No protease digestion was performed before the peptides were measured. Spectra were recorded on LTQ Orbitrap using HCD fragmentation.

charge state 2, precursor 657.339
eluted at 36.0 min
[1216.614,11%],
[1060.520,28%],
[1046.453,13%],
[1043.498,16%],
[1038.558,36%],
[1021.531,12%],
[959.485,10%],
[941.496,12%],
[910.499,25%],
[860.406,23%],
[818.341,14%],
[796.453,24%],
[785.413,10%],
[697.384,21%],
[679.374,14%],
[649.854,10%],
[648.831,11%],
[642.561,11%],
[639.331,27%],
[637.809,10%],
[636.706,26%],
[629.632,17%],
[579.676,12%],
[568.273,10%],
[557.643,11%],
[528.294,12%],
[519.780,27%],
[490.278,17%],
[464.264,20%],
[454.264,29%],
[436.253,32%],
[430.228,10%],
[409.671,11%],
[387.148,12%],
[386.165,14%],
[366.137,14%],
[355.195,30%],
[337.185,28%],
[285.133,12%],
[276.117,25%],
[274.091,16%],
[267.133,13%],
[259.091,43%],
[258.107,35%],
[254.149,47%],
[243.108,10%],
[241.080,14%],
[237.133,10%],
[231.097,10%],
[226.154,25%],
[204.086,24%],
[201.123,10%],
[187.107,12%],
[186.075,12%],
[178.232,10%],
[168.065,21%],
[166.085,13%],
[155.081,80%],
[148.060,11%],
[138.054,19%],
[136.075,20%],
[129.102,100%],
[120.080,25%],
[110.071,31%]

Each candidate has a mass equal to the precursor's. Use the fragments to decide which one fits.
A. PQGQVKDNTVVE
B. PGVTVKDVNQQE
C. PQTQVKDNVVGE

B
Matched ions (b and y): 2 for A, 14 for B and 3 for C.

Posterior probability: 99%
Marked peaks: 155.08 (b2), 254.15 (b3), 259.09 (y2-17), 1038.56 (b10), 258.11 (y2-18), 436.25 (b5-18), 355.20 (b4), 454.26 (b5), 337.19 (b4-18), 1060.52 (y9), 519.78 (b10(2+)), 910.50 (b9), 226.15 (a3), 276.12 (y2), 796.45 (b8), 860.41 (y7), 697.38 (b7), 1043.50 (y9-17), 386.17 (y3-18), 679.37 (b7-18), 387.15 (y3-17), 1021.53 (b10-17), 148.06 (y1), 1216.61 (y11), 201.12 (int(VT)), 243.11 (int(NQ))